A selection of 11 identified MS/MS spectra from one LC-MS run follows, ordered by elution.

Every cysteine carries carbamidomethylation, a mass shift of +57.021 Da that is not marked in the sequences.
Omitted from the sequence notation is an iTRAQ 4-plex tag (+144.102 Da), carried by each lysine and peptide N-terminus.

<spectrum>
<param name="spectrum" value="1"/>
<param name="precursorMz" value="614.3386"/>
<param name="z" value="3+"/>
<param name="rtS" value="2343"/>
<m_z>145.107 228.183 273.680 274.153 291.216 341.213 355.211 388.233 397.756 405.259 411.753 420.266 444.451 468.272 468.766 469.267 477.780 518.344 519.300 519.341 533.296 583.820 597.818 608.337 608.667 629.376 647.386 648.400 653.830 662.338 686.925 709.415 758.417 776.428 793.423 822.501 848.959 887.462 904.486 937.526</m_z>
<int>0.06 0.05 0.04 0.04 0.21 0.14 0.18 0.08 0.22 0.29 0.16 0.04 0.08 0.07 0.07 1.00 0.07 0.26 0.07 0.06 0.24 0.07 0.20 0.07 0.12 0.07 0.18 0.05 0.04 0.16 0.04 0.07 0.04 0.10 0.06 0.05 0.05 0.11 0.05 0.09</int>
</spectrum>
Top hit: EKYIDQEELNK (prob. 99%)
Observed mass: 1839.994 Da
Ion assignments: 145.107 (cleaved tag), 273.680 (b_2^2), 274.153 (b_1), 291.216 (y_1), 355.211 (b_3^2), 388.233 (y_2-NH3), 405.259 (y_2), 411.753 (b_4^2), 469.267 (b_5^2), 518.344 (y_3), 519.341 (y_3 M+1), 533.296 (b_6^2), 597.818 (b_7^2), 608.337 (precursor-H2O^3), 608.667 (precursor-NH3^3), 629.376 (y_4-H2O), 647.386 (y_4), 648.400 (y_4 M+1), 653.830 (b_8-NH3^2), 662.338 (b_8^2), 709.415 (b_3), 758.417 (y_5-H2O), 776.428 (y_5), 822.501 (b_4), 887.462 (y_6-NH3), 904.486 (y_6), 937.526 (b_5)

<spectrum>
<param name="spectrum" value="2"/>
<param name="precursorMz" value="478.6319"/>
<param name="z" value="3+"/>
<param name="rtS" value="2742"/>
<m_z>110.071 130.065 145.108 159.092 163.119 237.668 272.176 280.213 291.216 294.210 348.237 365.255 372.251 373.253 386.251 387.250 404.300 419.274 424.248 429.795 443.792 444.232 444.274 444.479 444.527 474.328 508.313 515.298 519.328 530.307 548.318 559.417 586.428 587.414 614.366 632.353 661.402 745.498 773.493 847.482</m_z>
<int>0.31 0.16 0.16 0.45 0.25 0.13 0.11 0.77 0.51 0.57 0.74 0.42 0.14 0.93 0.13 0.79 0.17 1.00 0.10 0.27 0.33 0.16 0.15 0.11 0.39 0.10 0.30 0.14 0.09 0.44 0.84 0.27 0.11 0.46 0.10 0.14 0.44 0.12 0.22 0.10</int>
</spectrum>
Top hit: KGIWLEAGK (prob. 99%)
Observed mass: 1432.874 Da
Ion assignments: 145.108 (cleaved tag), 159.092 (imm W), 237.668 (b_2^2), 291.216 (y_1), 294.210 (b_3^2), 348.237 (y_2), 387.250 (b_4^2), 419.274 (y_3), 424.248 (y_6^2), 443.792 (b_5^2), 474.328 (b_2), 508.313 (b_6^2), 530.307 (y_4-H2O), 548.318 (y_4), 559.417 (a_3), 587.414 (b_3), 661.402 (y_5), 745.498 (a_4), 773.493 (b_4), 847.482 (y_6)

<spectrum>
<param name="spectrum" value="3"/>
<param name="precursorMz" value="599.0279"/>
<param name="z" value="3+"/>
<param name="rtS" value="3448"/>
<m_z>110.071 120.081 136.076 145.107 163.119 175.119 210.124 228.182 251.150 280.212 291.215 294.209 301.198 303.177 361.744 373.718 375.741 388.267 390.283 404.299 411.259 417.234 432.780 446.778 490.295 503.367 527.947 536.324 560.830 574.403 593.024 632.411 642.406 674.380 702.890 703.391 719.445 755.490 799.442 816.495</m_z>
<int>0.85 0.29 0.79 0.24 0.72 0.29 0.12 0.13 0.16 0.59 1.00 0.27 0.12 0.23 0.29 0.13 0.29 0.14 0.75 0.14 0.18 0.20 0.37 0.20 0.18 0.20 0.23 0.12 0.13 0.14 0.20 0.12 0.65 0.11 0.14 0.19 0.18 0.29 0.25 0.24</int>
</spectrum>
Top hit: RLIDLHSPSEIVK (prob. 99%)
Observed mass: 1794.062 Da
Ion assignments: 110.071 (imm H), 145.107 (cleaved tag), 251.150 (LH internal), 291.215 (y_1), 390.283 (y_2), 446.778 (b_6^2), 490.295 (b_7^2), 503.367 (y_3), 593.024 (precursor-H2O^3), 632.411 (y_4), 642.406 (b_4), 719.445 (y_5), 755.490 (b_5), 816.495 (y_6)

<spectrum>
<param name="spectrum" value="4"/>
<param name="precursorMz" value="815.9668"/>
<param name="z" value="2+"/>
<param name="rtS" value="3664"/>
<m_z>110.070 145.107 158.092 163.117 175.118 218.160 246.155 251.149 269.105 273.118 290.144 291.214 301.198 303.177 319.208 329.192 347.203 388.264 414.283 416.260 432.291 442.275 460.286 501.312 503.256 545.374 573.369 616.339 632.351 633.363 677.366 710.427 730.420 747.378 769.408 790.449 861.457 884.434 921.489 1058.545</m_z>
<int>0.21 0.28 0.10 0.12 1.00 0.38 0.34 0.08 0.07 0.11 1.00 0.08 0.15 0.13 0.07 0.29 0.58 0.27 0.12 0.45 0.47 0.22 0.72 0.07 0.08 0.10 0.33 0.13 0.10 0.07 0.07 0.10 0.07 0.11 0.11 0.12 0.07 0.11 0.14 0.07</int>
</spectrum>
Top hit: TTLLHMLKDDR (prob. 99%)
Observed mass: 1629.919 Da
Ion assignments: 110.070 (imm H), 145.107 (cleaved tag), 158.092 (y_1-NH3), 175.118 (y_1), 218.160 (a_1), 246.155 (b_1), 251.149 (LH internal), 269.105 (HM internal), 273.118 (y_2-NH3), 290.144 (y_2), 319.208 (a_2), 329.192 (b_2-H2O), 347.203 (b_2), 432.291 (a_3), 442.275 (b_3-H2O), 460.286 (b_3), 501.312 (LKD internal), 503.256 (KDD internal), 545.374 (a_4), 573.369 (b_4), 616.339 (LKDD internal), 632.351 (MLKD internal), 633.363 (MLKD internal M+1), 677.366 (y_4), 710.427 (b_5), 790.449 (y_5), 921.489 (y_6), 1058.545 (y_7)

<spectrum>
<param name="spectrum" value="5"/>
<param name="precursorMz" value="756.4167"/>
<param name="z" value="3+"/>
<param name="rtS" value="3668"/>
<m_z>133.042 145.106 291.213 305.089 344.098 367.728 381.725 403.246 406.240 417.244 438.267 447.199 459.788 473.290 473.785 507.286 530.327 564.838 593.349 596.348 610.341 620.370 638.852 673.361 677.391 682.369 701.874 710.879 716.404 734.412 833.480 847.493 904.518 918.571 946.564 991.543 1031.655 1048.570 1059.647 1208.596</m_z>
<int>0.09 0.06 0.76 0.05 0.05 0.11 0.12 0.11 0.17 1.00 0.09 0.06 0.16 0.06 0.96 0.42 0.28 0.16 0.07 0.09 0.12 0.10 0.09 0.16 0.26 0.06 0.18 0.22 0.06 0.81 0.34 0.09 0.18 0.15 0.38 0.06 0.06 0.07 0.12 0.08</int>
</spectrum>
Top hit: HRPQVAIICGSGLGGLTDK (prob. 99%)
Observed mass: 2266.228 Da
Ion assignments: 133.042 (imm C(cam)), 145.106 (cleaved tag), 291.213 (y_1), 305.089 (CGS internal), 381.725 (b_5^2), 406.240 (y_2), 417.244 (b_6^2), 438.267 (b_2), 473.785 (b_7^2), 507.286 (y_3), 530.327 (b_8^2), 610.341 (b_9^2), 620.370 (y_4), 638.852 (b_10^2), 673.361 (b_11-H2O^2), 677.391 (y_5), 682.369 (b_11^2), 701.874 (b_12-H2O^2), 710.879 (b_12^2), 716.404 (y_6-H2O), 734.412 (y_6), 833.480 (b_6), 847.493 (y_7), 904.518 (y_8), 918.571 (a_7), 946.564 (b_7), 991.543 (y_9), 1031.655 (a_8), 1048.570 (y_10), 1059.647 (b_8), 1208.596 (y_11)

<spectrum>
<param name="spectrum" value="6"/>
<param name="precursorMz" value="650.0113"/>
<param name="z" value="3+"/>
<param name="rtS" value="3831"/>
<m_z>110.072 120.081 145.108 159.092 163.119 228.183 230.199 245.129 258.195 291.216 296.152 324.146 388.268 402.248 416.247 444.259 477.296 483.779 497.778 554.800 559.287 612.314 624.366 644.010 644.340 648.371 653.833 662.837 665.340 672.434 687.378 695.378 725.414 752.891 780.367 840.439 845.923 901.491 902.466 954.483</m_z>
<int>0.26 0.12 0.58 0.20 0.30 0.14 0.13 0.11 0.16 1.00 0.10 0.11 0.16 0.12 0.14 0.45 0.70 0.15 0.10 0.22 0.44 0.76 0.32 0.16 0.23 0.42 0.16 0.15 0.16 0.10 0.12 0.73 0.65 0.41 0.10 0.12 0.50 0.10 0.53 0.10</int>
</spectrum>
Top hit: IADDKYNDTFWK (prob. 99%)
Observed mass: 1947.012 Da
Ion assignments: 120.081 (imm F), 145.108 (cleaved tag), 159.092 (imm W), 230.199 (a_1), 258.195 (b_1), 291.216 (y_1), 416.247 (b_5^2), 444.259 (b_3), 477.296 (y_2), 497.778 (b_6^2), 554.800 (b_7^2), 559.287 (b_4), 612.314 (b_8^2), 624.366 (y_3), 644.010 (precursor-H2O^3), 644.340 (precursor-NH3^3), 653.833 (b_9-H2O^2), 662.837 (b_9^2), 665.340 (DKYN internal), 695.378 (y_8^2), 725.414 (y_4), 752.891 (y_9^2), 840.439 (y_5), 845.923 (y_11^2), 954.483 (y_6)

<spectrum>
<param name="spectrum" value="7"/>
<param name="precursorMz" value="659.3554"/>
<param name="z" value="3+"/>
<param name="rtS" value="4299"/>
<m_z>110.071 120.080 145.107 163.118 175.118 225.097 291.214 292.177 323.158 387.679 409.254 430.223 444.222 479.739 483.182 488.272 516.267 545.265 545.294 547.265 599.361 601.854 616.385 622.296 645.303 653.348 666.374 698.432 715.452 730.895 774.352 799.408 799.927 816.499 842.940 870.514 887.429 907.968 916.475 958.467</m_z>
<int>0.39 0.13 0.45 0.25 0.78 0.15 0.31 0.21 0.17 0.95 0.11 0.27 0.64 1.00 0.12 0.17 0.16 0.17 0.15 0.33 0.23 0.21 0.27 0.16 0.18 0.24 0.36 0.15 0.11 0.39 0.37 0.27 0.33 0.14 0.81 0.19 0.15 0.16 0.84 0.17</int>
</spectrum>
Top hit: FSHEEIAMATVTALRR (prob. 99%)
Observed mass: 1975.044 Da
Ion assignments: 110.071 (imm H), 120.080 (imm F), 145.107 (cleaved tag), 175.118 (y_1), 225.097 (SH internal), 292.177 (b_1), 323.158 (b_4^2), 387.679 (b_5^2), 444.222 (b_6^2), 479.739 (b_7^2), 483.182 (SHEE internal), 488.272 (a_3), 516.267 (b_3), 545.265 (b_8^2), 599.361 (y_5-NH3), 601.854 (y_11^2), 616.385 (y_5), 622.296 (b_10-H2O^2), 645.303 (b_4), 653.348 (precursor-H2O^3), 666.374 (y_12^2), 698.432 (y_6-NH3), 715.452 (y_6), 730.895 (y_13^2), 774.352 (b_5), 816.499 (y_7), 842.940 (y_15^2), 870.514 (y_8-NH3), 887.429 (b_6), 958.467 (b_7)

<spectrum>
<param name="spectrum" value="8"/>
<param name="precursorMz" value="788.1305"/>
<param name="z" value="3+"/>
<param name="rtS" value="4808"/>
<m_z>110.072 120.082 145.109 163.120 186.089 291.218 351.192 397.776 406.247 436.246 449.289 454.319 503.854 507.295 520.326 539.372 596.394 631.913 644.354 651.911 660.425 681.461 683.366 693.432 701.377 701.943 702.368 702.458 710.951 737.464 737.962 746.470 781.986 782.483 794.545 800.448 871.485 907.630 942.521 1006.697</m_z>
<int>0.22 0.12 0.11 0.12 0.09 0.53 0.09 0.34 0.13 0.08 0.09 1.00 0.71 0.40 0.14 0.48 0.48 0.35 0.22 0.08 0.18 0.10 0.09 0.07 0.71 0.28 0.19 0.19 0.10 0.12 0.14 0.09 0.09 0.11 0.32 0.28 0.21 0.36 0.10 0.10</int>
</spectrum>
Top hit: GRLPLLLVANAGTAAVGHTDK (prob. 99%)
Observed mass: 2361.370 Da
Ion assignments: 110.072 (imm H), 145.109 (cleaved tag), 186.089 (AN internal), 291.218 (y_1), 351.192 (y_5^2), 397.776 (b_6^2), 406.247 (y_2), 436.246 (y_7^2), 454.319 (b_7^2), 503.854 (b_8^2), 507.295 (y_3), 539.372 (b_9^2), 596.394 (b_10^2), 631.913 (b_11^2), 644.354 (y_4), 651.911 (b_12-NH3^2), 660.425 (b_12^2), 681.461 (b_5), 683.366 (y_5-H2O), 701.377 (y_5), 701.943 (b_13-H2O^2), 710.951 (b_13^2), 737.464 (b_14-H2O^2), 737.962 (b_14-NH3^2), 746.470 (b_14^2), 781.986 (b_15^2), 782.483 (b_15^2 M+1), 794.545 (b_6), 800.448 (y_6), 871.485 (y_7), 907.630 (b_7), 942.521 (y_8), 1006.697 (b_8)

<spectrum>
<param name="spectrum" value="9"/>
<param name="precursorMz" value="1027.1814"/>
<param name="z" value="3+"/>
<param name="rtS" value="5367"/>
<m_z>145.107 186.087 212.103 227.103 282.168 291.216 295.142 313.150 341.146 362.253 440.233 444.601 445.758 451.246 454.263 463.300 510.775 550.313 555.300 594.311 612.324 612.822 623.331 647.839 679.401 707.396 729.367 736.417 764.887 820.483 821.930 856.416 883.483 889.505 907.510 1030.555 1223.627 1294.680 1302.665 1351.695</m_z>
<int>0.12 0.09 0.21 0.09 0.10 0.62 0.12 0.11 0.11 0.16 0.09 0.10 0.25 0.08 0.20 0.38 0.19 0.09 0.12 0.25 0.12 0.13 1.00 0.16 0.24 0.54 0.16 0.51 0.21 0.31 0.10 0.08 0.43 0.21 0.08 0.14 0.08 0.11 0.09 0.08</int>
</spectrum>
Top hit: HTGPGILSMANAGPNTNGSQFFICTAK (prob. 99%)
Observed mass: 3078.522 Da
Ion assignments: 145.107 (cleaved tag), 186.087 (AN internal), 212.103 (PN internal), 282.168 (b_1), 291.216 (y_1), 295.142 (FF internal), 313.150 (PNT internal), 362.253 (y_2), 440.233 (b_3), 454.263 (b_8^2), 463.300 (y_3), 510.775 (b_9-H2O^2), 555.300 (b_10^2), 594.311 (b_5), 612.324 (b_11^2), 612.822 (b_11^2 M+1), 623.331 (y_4), 647.839 (b_12^2), 679.401 (a_6), 707.396 (b_6), 736.417 (y_5), 820.483 (b_7), 856.416 (y_14-NH3^2), 883.483 (y_6), 889.505 (b_8-H2O), 907.510 (b_8), 1030.555 (y_7), 1223.627 (b_11), 1294.680 (b_12), 1302.665 (y_10), 1351.695 (b_13)

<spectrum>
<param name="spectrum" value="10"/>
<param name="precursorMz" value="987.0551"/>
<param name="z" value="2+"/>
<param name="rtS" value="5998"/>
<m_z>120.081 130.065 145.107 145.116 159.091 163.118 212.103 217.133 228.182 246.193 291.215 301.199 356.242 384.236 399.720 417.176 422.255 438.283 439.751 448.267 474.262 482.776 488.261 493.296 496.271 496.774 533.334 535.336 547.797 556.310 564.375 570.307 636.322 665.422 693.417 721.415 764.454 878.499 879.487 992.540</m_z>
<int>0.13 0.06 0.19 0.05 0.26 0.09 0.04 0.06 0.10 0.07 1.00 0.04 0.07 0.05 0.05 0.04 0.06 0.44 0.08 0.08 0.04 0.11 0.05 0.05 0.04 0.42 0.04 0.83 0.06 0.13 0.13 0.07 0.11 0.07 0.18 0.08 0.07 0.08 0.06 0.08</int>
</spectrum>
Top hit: FKEANNFLWPFK (prob. 99%)
Observed mass: 1972.096 Da
Ion assignments: 120.081 (imm F), 145.107 (cleaved tag), 159.091 (imm W), 291.215 (y_1), 438.283 (y_2), 482.776 (y_6-NH3^2), 488.261 (b_6-NH3^2), 496.774 (b_6^2), 535.336 (y_3), 564.375 (b_2), 570.307 (b_7^2), 665.422 (a_3), 693.417 (b_3), 721.415 (y_4), 764.454 (b_4), 878.499 (b_5), 992.540 (b_6)

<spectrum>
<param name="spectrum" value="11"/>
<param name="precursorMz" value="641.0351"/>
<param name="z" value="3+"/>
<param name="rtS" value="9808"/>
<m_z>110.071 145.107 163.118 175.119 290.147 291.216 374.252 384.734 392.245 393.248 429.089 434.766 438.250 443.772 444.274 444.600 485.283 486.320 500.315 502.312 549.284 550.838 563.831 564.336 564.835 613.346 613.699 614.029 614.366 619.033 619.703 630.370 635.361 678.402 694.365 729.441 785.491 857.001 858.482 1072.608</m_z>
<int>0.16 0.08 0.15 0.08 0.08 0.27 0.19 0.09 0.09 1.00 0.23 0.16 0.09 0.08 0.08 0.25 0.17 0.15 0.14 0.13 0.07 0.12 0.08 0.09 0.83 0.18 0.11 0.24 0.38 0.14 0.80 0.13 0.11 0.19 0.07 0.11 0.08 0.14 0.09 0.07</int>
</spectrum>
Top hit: RKPDTIEVQQM(+15.99)K (prob. 99%)
Observed mass: 1920.083 Da
Ion assignments: 145.107 (cleaved tag), 291.216 (y_1), 374.252 (y_2-CH4SO), 384.734 (b_4-NH3^2), 393.248 (b_4^2), 434.766 (b_5-H2O^2), 438.250 (y_2), 443.772 (b_5^2), 444.274 (b_5^2 M+1), 485.283 (KPD internal), 500.315 (b_6^2), 502.312 (y_3-CH4SO), 549.284 (y_3-NH3), 564.835 (b_7^2), 614.366 (b_8^2), 619.703 (precursor-CH4SO^3), 630.370 (y_4-CH4SO), 635.361 (precursor-NH3^3), 678.402 (b_9^2), 694.365 (y_4), 729.441 (y_5-CH4SO), 785.491 (b_4), 858.482 (y_6-CH4SO), 1072.608 (y_8-CH4SO)

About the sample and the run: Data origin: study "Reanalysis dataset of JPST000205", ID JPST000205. Source species: Homo sapiens. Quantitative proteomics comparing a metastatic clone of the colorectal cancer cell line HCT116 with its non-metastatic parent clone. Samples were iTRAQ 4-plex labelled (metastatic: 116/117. iTRAQ 4-plex labelled peptides from HCT116 clones, SCX fractionation, reversed-phase LC-MS/MS on LTQ Orbitrap Velos with HCD (and CID) fragmentation. Conditions of this sample: strain: HCT116; material: cells; health: colorectal cancer; itraq mix: metastatic clone (116, 117) vs non-metastatic parent clone (114, 115). The proteins had been digested by trypsin. Instrument for these spectra: LTQ Orbitrap Velos.